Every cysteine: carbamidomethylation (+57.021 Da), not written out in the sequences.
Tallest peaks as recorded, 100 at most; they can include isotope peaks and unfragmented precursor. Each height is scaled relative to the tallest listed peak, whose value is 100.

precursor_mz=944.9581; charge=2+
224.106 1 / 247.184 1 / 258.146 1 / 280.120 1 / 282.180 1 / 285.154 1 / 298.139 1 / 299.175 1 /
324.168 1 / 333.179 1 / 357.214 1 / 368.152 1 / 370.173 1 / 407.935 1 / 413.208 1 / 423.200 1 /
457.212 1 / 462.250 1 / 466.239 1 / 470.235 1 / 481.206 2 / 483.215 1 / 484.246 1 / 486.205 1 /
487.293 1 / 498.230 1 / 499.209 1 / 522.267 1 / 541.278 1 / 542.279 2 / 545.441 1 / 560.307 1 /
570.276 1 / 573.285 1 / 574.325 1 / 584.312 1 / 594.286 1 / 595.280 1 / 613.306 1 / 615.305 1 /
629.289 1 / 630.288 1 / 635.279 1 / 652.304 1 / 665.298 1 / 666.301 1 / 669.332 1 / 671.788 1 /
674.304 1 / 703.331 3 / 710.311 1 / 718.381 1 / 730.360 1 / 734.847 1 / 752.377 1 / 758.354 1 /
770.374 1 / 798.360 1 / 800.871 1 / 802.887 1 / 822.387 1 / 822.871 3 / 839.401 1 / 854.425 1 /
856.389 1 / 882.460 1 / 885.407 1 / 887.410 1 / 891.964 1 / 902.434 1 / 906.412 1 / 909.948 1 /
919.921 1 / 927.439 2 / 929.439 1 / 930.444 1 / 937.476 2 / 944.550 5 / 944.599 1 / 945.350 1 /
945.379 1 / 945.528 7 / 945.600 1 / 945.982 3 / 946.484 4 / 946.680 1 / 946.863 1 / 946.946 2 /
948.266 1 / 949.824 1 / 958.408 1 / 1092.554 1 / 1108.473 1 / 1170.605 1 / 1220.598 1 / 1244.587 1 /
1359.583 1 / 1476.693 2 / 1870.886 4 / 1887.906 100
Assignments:
285.15: b3
357.21: y3-H2O
413.21: b4
462.25: y4
466.24: b5-H2O
484.25: b5
541.28: b6
573.29: y5-H2O
594.29: b7-H2O
595.28: b7-NH3
652.30: b8-NH3
669.33: b8
703.33: y13^2+
770.37: a9
798.36: b9
802.89: y15^2+
906.41: y7
1220.60: y10
1476.69: y14
Rank 1: ANVQAGAGEGKWEESEVK - highly likely
Modifications: none | Bond coverage: 8 of 17 | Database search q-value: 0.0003 | Protein: AHNAK nucleoprotein (Ahnak, E9Q616) | Residues: 5462-5479 | Specificity: one end was not made by the enzyme | Stretches of unproven order: A1-V3, A7-G8, G10-K11, W12-E14, S15-K18

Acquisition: Source organism: Mus musculus. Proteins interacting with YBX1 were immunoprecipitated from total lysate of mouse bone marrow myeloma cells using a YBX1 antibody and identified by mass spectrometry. Conditions of this sample: material: bone marrow myeloma cells; treatment: immunoprecipitation with anti-YBX1 antibody; extract: YBX1 immunoprecipitate, in-gel trypsin digest. Proteins were proteolysed with trypsin. Acquired on Q Exactive HF with CID.